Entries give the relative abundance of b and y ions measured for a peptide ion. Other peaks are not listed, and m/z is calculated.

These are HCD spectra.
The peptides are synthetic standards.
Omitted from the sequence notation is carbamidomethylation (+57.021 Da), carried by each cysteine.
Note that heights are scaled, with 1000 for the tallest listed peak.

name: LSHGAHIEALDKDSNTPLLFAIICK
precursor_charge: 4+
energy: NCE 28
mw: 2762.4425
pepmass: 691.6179
MZ: [147.11, 201.12, 302.15, 307.14, 358.70, 376.21, 420.23, 423.22, 432.75, 458.74, 515.28, 533.31, 537.82, 563.94, 596.30, 603.30, 604.35, 633.99, 671.68, 683.36, 716.38, 721.06, 751.42, 794.89, 845.41, 845.43, 855.12, 864.50, 924.50, 950.48, 1007.02, 1074.64]
relInt: [192, 245, 56, 317, 78, 77, 299, 186, 122, 119, 95, 289, 419, 143, 408, 170, 603, 376, 262, 312, 114, 184, 1000, 172, 569, 569, 127, 487, 337, 446, 145, 204]
ann: ["y1", "b2", "b6++", "y2", "b7++", "y6++", "y3", "b8++", "y7++", "b9++", "b10++", "y4", "y9++", "b16+++", "b17+++", "b6", "y5", "b18+++", "b19+++", "y18+++", "b7", "y19+++", "y6", "b15++", "b16++", "b8", "y23+++", "y7", "y16++", "b18++", "b19++", "y9"]

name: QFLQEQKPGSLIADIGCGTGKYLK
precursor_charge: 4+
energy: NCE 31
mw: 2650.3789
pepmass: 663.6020
MZ: [147.11, 260.20, 276.13, 383.73, 389.22, 423.26, 463.74, 492.25, 517.28, 548.79, 572.29, 583.98, 606.31, 608.38, 626.68, 628.84, 641.83, 646.32, 669.36, 698.37, 709.42, 712.38, 743.72, 754.91, 755.06, 766.45, 778.41, 792.76, 798.07, 826.94, 835.77, 875.46, 902.47, 926.48, 983.50, 1096.58, 1211.61, 1282.65]
relInt: [537, 308, 398, 84, 347, 183, 200, 626, 91, 686, 69, 403, 317, 152, 175, 108, 619, 179, 123, 466, 119, 277, 125, 90, 432, 569, 160, 305, 263, 304, 121, 1000, 131, 338, 897, 147, 165, 187]
ann: ["y1", "y2", "b2", "y7++", "b3", "y3", "y8++", "y9++", "b4", "y10++", "b10++", "y17+++", "y11++", "y5", "y18+++", "b11++", "y12++", "b5", "y19+++", "y13++", "y6", "y20+++", "b21+++", "y14++", "y21+++", "y7", "b14++", "y22+++", "b22+++", "y16++", "b23+++", "y17++", "b7", "y8", "y9", "y10", "y11", "y12"]

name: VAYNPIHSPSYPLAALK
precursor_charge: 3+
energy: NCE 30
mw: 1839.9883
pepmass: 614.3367
MZ: [147.11, 171.11, 260.20, 306.71, 331.23, 334.18, 402.27, 448.22, 515.36, 592.33, 612.41, 648.87, 658.36, 697.40, 754.42, 791.41, 835.95, 871.47, 959.56, 1046.59, 1183.65]
relInt: [334, 1000, 189, 213, 104, 124, 106, 83, 54, 452, 417, 72, 60, 934, 386, 126, 903, 795, 570, 405, 296]
ann: ["y1", "b2", "y2", "y6++", "y3", "b3", "y4", "b4", "y5", "y11++", "y6", "y12++", "b6", "y13++", "y14++", "b15++", "y15++", "y16++", "y9", "y10", "y11"]

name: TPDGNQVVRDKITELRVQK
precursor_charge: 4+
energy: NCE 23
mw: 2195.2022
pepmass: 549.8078
MZ: [147.11, 199.11, 314.13, 322.22, 437.26, 441.91, 462.61, 475.59, 493.80, 495.64, 557.85, 571.34, 605.81, 608.33, 609.36, 628.37, 641.35, 643.42, 666.71, 684.04, 699.06, 777.40, 873.52]
relInt: [96, 236, 60, 326, 40, 16, 9, 22, 40, 14, 19, 22, 46, 15, 29, 250, 13, 23, 1000, 81, 472, 93, 21]
ann: ["y1", "b2", "b3", "y5++", "y7++", "b12+++", "y11+++", "b13+++", "y8++", "y12+++", "y9++", "y14+++", "b11++", "b16+++", "y15+++", "y16+++", "b17+++", "y5", "y17+++", "b18+++", "y18+++", "b14++", "y7"]

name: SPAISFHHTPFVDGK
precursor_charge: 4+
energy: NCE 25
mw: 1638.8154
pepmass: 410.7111
MZ: [147.11, 185.09, 204.13, 209.62, 256.13, 293.15, 319.16, 326.83, 331.68, 369.21, 382.20, 408.20, 418.23, 439.22, 450.73, 456.25, 462.24, 485.92, 489.74, 518.27, 519.26, 538.27, 565.30, 592.80, 611.80, 636.31, 662.35, 692.85, 728.37, 740.37, 763.40, 877.43, 900.46, 978.48]
relInt: [135, 208, 1000, 69, 191, 26, 804, 19, 261, 73, 63, 34, 588, 98, 33, 50, 42, 36, 283, 162, 100, 75, 212, 42, 234, 500, 262, 93, 77, 41, 87, 20, 67, 42]
ann: ["y1", "b2", "y2", "y4++", "b3", "b8+++", "y3", "b9+++", "y6++", "b4", "y7++", "b11+++", "y4", "b8++", "y8++", "b5", "y12+++", "y13+++", "b9++", "y14+++", "y9++", "b10++", "y5", "y10++", "b11++", "y11++", "y6", "y12++", "y13++", "b7", "y7", "b8", "y8", "b9"]

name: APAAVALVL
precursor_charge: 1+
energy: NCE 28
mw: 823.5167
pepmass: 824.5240
MZ: [169.10, 231.17, 240.13, 311.17, 344.25, 410.24, 415.29, 481.28, 514.36, 585.40, 594.36, 693.43, 753.49]
relInt: [47, 21, 200, 267, 6, 686, 5, 675, 10, 5, 1000, 505, 10]
ann: ["b2", "y2", "b3", "b4", "y3", "b5", "y4", "b6", "y5", "y6", "b7", "b8", "y8"]

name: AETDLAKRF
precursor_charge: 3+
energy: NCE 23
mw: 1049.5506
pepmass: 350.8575
MZ: [166.09, 201.09, 225.64, 261.16, 302.13, 317.71, 322.19, 375.22, 417.16, 425.74, 443.24, 450.28, 490.26, 521.32, 530.25, 634.40, 749.43, 850.48]
relInt: [5, 106, 1, 5, 2, 109, 15, 63, 7, 1000, 3, 49, 575, 94, 3, 57, 31, 1]
ann: ["y1", "b2", "y3++", "y4++", "b3", "y5++", "y2", "y6++", "b4", "y7++", "b8++", "y3", "y8++", "y4", "b5", "y5", "y6", "y7"]

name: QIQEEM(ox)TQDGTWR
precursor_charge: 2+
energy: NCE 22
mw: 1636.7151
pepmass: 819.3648
MZ: [175.12, 242.15, 361.20, 370.21, 462.25, 499.25, 519.27, 570.24, 628.29, 634.29, 634.76, 698.79, 755.34, 762.35, 775.33, 863.40, 876.38, 1004.44, 1010.44, 1119.46, 1139.48, 1176.48, 1268.52, 1277.53, 1396.58, 1463.61]
relInt: [266, 417, 403, 258, 116, 178, 493, 21, 132, 585, 115, 1000, 146, 431, 89, 649, 76, 48, 619, 96, 528, 19, 571, 41, 604, 57]
ann: ["y1", "b2", "y2", "b3", "y3", "b4", "y4", "y9++", "b5", "y5", "y10++", "y11++", "y12++", "y6", "b6", "y7", "b7", "b8", "y8", "b9", "y9", "b10", "y10", "b11", "y11", "b12"]

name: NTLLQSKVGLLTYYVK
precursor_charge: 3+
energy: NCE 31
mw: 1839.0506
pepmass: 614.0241
MZ: [147.11, 216.10, 246.18, 329.18, 409.24, 442.27, 572.31, 592.36, 635.87, 673.36, 699.90, 756.45, 785.45, 786.44, 812.99, 863.51, 899.52, 941.54, 956.55, 1054.63, 1055.61, 1183.71, 1270.74, 1398.80]
relInt: [540, 922, 371, 478, 287, 133, 279, 79, 253, 592, 331, 1000, 36, 441, 613, 122, 148, 78, 879, 41, 535, 111, 198, 48]
ann: ["y1", "b2", "y2", "b3", "y3", "b4", "y4", "y10++", "y11++", "y5", "y12++", "y13++", "b7", "y6", "y14++", "y15++", "y7", "b9", "y8", "b10", "y9", "y10", "y11", "y12"]

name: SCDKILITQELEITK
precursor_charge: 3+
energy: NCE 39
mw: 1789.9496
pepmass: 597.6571
MZ: [147.11, 248.07, 248.16, 361.24, 363.10, 490.29, 491.19, 603.37, 604.28, 717.36, 732.41, 830.44, 860.47, 961.52]
relInt: [874, 405, 895, 504, 323, 378, 418, 368, 1000, 999, 497, 161, 138, 274]
ann: ["y1", "b2", "y2", "y3", "b3", "y4", "b4", "y5", "b5", "b6", "y6", "b7", "y7", "y8"]

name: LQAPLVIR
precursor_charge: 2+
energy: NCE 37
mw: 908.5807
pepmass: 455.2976
MZ: [175.12, 242.15, 288.20, 299.21, 313.19, 387.27, 500.36, 597.41, 668.45, 796.50]
relInt: [209, 477, 78, 131, 61, 137, 146, 863, 1000, 121]
ann: ["y1", "b2", "y2", "y5++", "b3", "y3", "y4", "y5", "y6", "y7"]